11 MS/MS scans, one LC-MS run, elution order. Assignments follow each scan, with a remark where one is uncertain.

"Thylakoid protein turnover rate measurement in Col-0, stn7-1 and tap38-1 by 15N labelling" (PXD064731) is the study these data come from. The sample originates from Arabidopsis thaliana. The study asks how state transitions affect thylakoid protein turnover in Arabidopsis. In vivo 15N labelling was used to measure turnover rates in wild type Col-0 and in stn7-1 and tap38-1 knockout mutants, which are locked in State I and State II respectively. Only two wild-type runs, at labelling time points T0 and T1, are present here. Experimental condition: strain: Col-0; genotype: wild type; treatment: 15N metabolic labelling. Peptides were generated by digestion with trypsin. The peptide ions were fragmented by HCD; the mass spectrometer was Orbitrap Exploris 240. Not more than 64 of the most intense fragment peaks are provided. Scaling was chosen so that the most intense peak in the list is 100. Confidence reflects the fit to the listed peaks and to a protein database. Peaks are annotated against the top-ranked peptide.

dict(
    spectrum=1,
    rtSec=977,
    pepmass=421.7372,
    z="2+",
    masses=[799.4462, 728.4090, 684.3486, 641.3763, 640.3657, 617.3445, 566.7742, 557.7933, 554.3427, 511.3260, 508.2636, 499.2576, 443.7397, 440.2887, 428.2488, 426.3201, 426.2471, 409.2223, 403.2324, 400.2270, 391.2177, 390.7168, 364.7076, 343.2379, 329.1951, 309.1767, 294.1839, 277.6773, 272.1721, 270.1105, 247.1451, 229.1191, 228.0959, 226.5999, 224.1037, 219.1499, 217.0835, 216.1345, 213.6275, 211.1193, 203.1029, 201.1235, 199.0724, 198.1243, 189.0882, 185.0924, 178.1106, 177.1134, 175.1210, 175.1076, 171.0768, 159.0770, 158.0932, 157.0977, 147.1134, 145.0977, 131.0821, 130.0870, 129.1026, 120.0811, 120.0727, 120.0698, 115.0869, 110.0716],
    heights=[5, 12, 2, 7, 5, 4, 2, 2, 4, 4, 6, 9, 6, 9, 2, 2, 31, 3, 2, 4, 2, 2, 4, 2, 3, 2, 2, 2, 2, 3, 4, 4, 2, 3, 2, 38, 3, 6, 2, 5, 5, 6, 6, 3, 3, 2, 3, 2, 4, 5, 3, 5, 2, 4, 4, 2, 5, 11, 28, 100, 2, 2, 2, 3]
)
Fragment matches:
ion	m/z
y(1)	147.1134
y(3)	343.2379
y(4)	440.2887
y(5)	511.3260
y(6)	640.3657
b(2)	203.1029
y(1)-H2O	129.1026
y(1)-NH3	130.0870
b(2)-H2O	185.0924
a(2)	175.1076
Suggested sequence: TTEAPPVK
Confidence in the match: fairly confident, 85%
Other contenders: another sequence or form (doubtful, 15%)
Modifications: none | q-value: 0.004 | Precursor neutral mass: 841.460 Da | Termini: one end was not made by the enzyme

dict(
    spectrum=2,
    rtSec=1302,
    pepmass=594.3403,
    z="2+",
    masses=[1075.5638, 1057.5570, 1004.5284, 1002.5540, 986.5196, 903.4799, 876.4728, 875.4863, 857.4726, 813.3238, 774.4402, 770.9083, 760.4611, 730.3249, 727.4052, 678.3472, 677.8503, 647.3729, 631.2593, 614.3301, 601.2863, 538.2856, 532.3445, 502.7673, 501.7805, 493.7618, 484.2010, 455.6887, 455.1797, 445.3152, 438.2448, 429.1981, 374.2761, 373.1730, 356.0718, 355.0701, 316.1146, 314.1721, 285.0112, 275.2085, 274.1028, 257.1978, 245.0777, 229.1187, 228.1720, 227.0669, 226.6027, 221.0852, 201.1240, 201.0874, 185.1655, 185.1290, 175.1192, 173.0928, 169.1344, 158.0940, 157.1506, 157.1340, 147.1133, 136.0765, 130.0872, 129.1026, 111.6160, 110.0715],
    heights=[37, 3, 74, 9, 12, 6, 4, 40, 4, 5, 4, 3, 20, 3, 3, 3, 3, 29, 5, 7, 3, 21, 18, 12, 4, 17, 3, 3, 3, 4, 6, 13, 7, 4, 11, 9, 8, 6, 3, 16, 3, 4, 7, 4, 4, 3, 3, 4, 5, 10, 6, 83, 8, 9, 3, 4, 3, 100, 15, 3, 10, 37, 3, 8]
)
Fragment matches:
ion	m/z
y(1)	147.1133
y(6)	774.4402
y(7)	903.4799
y(8)	1002.5540
y(8)++	501.7805
b(2)	185.1290
y(1)-H2O	129.1026
y(1)-NH3	130.0872
a(2)	157.1340
Suggested sequence: AIVEKLEQEK as its M+1 isotope
Confidence in the match: doubtful, 35%
Other contenders: another sequence or form (leaning, 65%)
Precursor neutral mass: 1186.666 Da (M+1 peak)

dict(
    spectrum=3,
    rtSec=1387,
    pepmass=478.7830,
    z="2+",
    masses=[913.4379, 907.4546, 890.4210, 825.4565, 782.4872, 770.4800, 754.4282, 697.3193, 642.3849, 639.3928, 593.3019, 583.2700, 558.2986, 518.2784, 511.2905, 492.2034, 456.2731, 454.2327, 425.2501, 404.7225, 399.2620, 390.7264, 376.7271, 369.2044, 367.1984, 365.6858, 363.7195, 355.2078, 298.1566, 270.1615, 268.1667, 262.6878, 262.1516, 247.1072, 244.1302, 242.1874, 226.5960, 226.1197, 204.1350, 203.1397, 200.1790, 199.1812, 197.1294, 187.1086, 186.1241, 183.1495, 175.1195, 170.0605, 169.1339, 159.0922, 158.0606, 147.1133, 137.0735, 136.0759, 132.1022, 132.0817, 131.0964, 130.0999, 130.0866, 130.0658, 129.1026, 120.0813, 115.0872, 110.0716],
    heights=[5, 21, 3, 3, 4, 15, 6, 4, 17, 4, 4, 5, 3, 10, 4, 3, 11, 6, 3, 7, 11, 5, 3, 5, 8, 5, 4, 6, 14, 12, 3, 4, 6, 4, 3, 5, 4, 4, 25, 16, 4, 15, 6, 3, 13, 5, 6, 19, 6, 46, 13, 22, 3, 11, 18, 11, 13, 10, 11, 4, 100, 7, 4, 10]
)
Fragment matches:
ion	m/z
y(1)	132.1022
y(2)	203.1397
y(4)	399.2620
y(6)	642.3849
y(7)	770.4800
b(6)	754.4282
b(2)-NH3	298.1566
b(6)-NH3++	369.2044
b(7)-NH3++	404.7225
int(PVA)	268.1667
imm(W)	159.0922
Suggested sequence: WKDKPVAL
Confidence in the match: confident, 98%
Modifications: none | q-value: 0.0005 | Precursor neutral mass: 955.551 Da | Termini: one end was not made by the enzyme

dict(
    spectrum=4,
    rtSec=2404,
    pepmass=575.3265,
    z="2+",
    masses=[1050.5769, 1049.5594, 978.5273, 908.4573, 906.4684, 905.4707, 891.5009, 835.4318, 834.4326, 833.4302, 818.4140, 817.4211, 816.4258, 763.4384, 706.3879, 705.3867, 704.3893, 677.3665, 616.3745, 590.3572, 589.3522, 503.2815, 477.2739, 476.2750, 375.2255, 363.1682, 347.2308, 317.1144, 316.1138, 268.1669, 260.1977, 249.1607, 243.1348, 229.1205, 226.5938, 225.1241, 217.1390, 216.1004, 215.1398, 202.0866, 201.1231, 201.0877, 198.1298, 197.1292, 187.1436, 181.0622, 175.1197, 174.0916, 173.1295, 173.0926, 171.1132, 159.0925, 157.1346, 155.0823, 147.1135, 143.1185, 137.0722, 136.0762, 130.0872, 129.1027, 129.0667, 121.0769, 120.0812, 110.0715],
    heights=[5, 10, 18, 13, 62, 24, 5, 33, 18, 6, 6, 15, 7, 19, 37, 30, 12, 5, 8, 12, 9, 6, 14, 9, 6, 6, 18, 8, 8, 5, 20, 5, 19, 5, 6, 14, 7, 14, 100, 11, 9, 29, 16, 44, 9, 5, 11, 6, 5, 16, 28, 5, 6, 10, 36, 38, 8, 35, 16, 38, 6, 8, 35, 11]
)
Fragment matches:
ion	m/z
y(1)	147.1135
y(2)	260.1977
y(3)	375.2255
y(4)	503.2815
y(5)	616.3745
y(6)	763.4384
y(7)	891.5009
y(8)	978.5273
y(9)	1049.5594
b(2)	171.1132
y(1)-H2O	129.1027
y(1)-NH3	130.0872
a(2)	143.1185
int(SQF)	363.1682
imm(F)	120.0812
Suggested sequence: VASQFLQDLK as its M+1 isotope
Confidence in the match: confident, 99%
Modifications: none | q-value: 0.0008 | Precursor neutral mass: 1148.638 Da (M+1 peak)

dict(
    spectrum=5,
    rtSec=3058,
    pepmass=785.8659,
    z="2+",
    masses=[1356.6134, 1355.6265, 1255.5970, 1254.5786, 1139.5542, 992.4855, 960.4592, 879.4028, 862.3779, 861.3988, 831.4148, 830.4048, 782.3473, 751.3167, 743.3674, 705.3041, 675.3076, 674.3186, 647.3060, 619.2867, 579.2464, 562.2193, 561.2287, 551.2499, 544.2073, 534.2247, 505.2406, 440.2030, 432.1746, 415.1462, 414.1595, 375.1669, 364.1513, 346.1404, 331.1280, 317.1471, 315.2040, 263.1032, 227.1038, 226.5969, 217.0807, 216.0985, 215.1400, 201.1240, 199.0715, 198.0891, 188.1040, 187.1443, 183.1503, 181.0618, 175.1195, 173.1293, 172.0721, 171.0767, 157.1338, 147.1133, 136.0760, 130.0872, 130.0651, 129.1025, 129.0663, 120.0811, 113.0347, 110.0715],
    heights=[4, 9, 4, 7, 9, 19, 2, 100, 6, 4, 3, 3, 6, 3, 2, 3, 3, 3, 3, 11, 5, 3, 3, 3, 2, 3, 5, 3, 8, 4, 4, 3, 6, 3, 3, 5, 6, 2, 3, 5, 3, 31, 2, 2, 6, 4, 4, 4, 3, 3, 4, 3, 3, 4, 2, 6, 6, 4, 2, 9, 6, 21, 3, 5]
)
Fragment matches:
ion	m/z
y(1)	147.1133
y(5)	505.2406
y(6)	619.2867
y(7)	782.3473
y(8)	879.4028
y(8)++	440.2030
y(9)	992.4855
y(10)	1139.5542
y(11)	1254.5786
y(12)	1355.6265
b(2)	216.0985
b(3)	317.1471
b(4)	432.1746
b(5)	579.2464
y(1)-H2O	129.1025
y(1)-NH3	130.0872
y(8)-H2O	861.3988
y(8)-NH3	862.3779
b(2)-H2O	198.0891
b(2)-NH3	199.0715
b(4)-H2O	414.1595
b(4)-NH3	415.1462
b(5)-H2O	561.2287
b(5)-NH3	562.2193
b(6)-H2O	674.3186
b(6)-NH3	675.3076
a(2)	188.1040
a(5)	551.2499
int(NG)	172.0721
int(TD)	217.0807
int(DF)	263.1032
int(NTD)	331.1280
int(TDF-H2O)	346.1404
int(TDF)	364.1513
int(PYN)	375.1669
imm(F)	120.0811
imm(Y)	136.0760
Suggested sequence: TNTDFLPYNGD[Dehydrated]GFK
Confidence in the match: fairly confident, 85%
Other contenders: another sequence or form (doubtful, 15%)
Modifications: dehydration on D11 | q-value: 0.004 | Protein: Oxygen-evolving enhancer protein 2-1, chloroplastic (PSBP1, Q42029) | Species: Arabidopsis thaliana | Precursor neutral mass: 1569.717 Da

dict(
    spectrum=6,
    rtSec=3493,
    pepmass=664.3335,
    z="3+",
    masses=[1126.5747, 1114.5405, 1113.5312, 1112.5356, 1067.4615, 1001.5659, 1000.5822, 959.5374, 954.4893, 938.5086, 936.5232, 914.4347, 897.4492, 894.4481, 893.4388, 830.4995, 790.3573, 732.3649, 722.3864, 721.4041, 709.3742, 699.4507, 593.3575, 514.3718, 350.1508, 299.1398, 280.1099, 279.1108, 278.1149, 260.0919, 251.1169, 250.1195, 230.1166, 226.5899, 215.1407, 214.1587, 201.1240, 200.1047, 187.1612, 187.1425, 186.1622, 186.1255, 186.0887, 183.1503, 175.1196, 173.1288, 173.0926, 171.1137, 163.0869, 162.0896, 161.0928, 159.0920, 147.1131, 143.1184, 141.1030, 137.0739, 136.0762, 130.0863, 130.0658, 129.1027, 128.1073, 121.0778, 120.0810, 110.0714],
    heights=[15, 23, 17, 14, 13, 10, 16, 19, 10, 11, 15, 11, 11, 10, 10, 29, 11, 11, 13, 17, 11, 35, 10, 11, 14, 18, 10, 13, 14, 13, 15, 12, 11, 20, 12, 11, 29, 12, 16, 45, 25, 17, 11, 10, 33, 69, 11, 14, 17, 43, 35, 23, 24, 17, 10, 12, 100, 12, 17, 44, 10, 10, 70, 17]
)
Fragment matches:
ion	m/z
y(1)	175.1196
y(4)	514.3718
y(6)	699.4507
y(7)	830.4995
y(8)	959.5374
b(2)	215.1407
a(2)	187.1425
Suggested sequence: TIENC[Carbamidomethyl]VENAEMGQLLIR as its M+1 isotope
Confidence in the match: fairly confident, 85%
Other contenders: another sequence or form (doubtful, 15%)
Modifications: carbamidomethylation on C5 | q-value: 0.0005 | Precursor neutral mass: 1989.979 Da (M+1 peak)

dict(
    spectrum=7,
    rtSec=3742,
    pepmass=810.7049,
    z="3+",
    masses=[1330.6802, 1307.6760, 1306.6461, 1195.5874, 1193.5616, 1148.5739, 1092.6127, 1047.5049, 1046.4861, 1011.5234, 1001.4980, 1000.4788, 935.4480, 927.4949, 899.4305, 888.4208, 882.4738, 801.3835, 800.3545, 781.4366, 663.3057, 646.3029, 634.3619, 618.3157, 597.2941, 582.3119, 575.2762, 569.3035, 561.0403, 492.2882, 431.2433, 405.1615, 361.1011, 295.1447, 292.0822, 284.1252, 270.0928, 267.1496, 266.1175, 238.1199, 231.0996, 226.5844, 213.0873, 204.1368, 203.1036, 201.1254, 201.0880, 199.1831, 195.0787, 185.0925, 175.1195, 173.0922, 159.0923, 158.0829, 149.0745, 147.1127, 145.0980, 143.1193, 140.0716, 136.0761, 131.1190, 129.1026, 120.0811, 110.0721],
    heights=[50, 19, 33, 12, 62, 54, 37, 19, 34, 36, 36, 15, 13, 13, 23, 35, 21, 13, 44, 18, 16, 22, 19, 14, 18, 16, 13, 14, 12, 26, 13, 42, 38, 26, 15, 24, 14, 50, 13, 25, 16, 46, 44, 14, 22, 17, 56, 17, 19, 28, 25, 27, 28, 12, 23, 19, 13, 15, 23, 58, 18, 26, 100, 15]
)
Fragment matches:
ion	m/z
y(1)	147.1127
y(2)	204.1368
y(6)	663.3057
y(7)	800.3545
y(8)	899.4305
y(9)	1046.4861
y(10)	1193.5616
y(10)++	597.2941
y(11)	1306.6461
y(16)++	935.4480
b(2)	231.0996
y(1)-H2O	129.1026
b(2)-H2O	213.0873
b(3)-H2O	284.1252
a(2)	203.1036
imm(H)	110.0721
imm(F)	120.0811
imm(Y)	136.0761
Suggested sequence: ETAEEDDGYLIFFVHDENTGK as its M+1 isotope
Confidence in the match: confident, 99%
Modifications: none | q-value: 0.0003 | Precursor neutral mass: 2429.093 Da (M+1 peak)

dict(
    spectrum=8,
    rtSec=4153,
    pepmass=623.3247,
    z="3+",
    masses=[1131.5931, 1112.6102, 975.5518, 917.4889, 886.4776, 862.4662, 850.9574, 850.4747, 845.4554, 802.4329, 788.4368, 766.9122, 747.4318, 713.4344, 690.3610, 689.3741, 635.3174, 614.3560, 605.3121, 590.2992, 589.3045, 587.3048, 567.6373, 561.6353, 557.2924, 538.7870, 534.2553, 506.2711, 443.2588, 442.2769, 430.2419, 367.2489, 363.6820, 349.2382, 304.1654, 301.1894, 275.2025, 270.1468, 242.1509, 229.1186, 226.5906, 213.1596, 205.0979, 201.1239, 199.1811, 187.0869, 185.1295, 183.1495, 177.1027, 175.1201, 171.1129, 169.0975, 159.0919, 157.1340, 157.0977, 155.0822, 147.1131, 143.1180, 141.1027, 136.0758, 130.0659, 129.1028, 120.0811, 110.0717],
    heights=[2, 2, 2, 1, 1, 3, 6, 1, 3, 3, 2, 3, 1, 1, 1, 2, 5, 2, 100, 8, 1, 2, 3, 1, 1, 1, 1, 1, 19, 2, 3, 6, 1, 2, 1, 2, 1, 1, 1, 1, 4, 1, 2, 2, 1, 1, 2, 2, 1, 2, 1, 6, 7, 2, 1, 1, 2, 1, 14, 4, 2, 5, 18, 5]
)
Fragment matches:
ion	m/z
y(1)	147.1131
y(5)	590.2992
y(6)	689.3741
y(7)	788.4368
y(8)	917.4889
b(2)	185.1295
b(3)	242.1509
b(5)	534.2553
y(1)-H2O	129.1028
a(2)	157.1340
imm(F)	120.0811
imm(Y)	136.0758
Suggested sequence: ALGYEIVGFEVVPC[Carbamidomethyl]SVK as its M+1 isotope
Confidence in the match: fairly confident, 90%
Modifications: carbamidomethylation on C14 | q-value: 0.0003 | Precursor neutral mass: 1866.952 Da (M+1 peak)

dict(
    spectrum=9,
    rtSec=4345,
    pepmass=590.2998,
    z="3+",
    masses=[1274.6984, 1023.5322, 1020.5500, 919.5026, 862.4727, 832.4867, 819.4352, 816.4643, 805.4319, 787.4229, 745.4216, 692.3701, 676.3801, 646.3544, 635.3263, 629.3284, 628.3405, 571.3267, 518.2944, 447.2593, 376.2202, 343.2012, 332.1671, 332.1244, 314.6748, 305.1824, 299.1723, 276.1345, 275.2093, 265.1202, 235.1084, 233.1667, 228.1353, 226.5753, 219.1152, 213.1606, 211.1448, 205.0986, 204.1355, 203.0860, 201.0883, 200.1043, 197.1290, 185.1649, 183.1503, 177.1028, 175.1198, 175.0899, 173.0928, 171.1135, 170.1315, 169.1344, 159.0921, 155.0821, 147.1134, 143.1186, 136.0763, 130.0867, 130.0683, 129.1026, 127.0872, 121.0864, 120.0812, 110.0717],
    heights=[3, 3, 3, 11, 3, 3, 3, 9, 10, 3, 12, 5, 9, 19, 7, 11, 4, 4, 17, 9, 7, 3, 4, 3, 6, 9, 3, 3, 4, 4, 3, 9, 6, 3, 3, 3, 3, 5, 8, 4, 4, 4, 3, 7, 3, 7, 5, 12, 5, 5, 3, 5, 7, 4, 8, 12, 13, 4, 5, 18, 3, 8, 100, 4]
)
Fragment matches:
ion	m/z
y(1)	147.1134
y(2)	275.2093
y(6)	832.4867
y(10)	1274.6984
y(13)++	819.4352
b(2)	203.0860
b(3)	332.1244
y(1)-H2O	129.1026
y(1)-NH3	130.0867
y(10)-NH3++	629.3284
a(2)	175.0899
imm(Y)	136.0763
imm(W)	159.0921
Suggested sequence: MAEYAEELW[Oxidation]ELLKK
Confidence in the match: leaning, 70%
Other contenders: another sequence or form (doubtful, 30%)
Precursor neutral mass: 1767.878 Da

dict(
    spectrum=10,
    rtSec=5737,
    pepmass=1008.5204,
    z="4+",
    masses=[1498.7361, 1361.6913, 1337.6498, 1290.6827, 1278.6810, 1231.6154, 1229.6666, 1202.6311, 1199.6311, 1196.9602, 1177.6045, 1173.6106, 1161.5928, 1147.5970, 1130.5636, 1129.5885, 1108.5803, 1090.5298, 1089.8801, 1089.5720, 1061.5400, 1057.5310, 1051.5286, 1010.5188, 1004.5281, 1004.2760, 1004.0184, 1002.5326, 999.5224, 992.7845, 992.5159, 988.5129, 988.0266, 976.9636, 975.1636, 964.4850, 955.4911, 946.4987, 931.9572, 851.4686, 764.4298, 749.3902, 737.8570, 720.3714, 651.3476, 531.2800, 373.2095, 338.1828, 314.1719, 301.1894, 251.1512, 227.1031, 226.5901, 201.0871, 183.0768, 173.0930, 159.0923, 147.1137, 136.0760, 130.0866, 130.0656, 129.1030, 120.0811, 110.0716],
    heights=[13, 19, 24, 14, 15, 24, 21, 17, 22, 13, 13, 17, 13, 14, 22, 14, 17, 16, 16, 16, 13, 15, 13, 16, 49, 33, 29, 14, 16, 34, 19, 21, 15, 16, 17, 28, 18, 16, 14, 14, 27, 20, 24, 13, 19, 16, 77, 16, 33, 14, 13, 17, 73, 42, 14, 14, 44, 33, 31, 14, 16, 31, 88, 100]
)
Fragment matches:
ion	m/z
y(1)	147.1137
y(3)	373.2095
y(5)	531.2800
y(7)	749.3902
y(12)	1337.6498
y(13)++	737.8570
y(18)++	1010.5188
y(22)++	1231.6154
y(24)++	1361.6913
b(2)	201.0871
b(3)	314.1719
b(6)	651.3476
b(7)	764.4298
b(8)	851.4686
b(10)	1108.5803
b(17)++	955.4911
b(23)++	1278.6810
y(1)-H2O	129.1030
y(1)-NH3	130.0866
y(2)-NH3++	130.0656
b(2)-H2O	183.0768
b(11)-H2O	1177.6045
b(12)-H2O	1290.6827
b(17)-H2O++	946.4987
a(2)	173.0930
precursor-NH3++++	1004.0184
int(PE)	227.1031
int(HL)	251.1512
int(ISH)	338.1828
imm(H)	110.0716
imm(F)	120.0811
imm(Y)	136.0760
imm(W)	159.0923
precursor-NH3++++ M+1	1004.2760
precursor-NH3++++ M+2	1004.5281
Suggested sequence: EAIISHLSWASLFLGFHTLGLYVHNDVM[Oxidation]LAFGTPEK as its M+1 isotope
Confidence in the match: fairly confident, 90%
Modifications: oxidation on M28 | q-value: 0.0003 | Precursor neutral mass: 4030.052 Da (M+1 peak)

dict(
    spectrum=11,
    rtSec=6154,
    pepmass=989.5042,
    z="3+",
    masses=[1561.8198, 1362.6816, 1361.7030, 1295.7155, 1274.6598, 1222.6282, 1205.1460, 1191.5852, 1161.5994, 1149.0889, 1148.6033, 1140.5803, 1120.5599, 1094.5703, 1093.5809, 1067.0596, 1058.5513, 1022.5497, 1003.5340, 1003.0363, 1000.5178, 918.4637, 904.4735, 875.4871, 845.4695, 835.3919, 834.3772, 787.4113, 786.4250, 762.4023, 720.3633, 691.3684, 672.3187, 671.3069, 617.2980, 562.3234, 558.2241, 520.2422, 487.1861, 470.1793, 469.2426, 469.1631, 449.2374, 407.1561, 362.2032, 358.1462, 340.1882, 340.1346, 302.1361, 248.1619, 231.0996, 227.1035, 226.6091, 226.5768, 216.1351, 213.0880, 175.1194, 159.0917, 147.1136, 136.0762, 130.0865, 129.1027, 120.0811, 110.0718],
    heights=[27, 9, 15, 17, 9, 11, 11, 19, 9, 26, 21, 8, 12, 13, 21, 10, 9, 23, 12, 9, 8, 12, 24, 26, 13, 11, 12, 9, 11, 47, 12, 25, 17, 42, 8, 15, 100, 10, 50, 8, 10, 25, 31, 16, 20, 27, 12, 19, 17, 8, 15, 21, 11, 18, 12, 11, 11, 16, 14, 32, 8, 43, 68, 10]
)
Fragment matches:
ion	m/z
y(1)	147.1136
y(2)	248.1619
y(3)	362.2032
y(4)	449.2374
y(5)	562.3234
y(6)	691.3684
y(7)	762.4023
y(8)	875.4871
y(9)	1022.5497
y(10)	1093.5809
y(11)	1222.6282
y(14)	1561.8198
y(15)++	845.4695
y(18)++	1003.0363
y(19)++	1067.0596
y(20)++	1148.6033
y(21)++	1205.1460
b(3)	358.1462
b(4)	487.1861
b(5)	558.2241
b(6)	671.3069
b(7)	834.3772
y(1)-H2O	129.1027
y(1)-NH3	130.0865
y(19)-NH3++	1058.5513
b(3)-H2O	340.1346
int(TE-H2O)	213.0880
int(SK)	216.1351
int(PE)	227.1035
int(TE)	231.0996
int(TEA)	302.1361
int(PEL)	340.1882
int(YQD)	407.1561
int(LYQD)	520.2422
imm(F)	120.0811
imm(Y)	136.0762
y(18)++ M+1	1003.5340
Suggested sequence: C[Pyro-carbamidomethyl]ITEALYQDLSKPELEAFLAEISNTK
Confidence in the match: leaning, 70%
Other contenders: another sequence or form (doubtful, 30%)
Precursor neutral mass: 2965.491 Da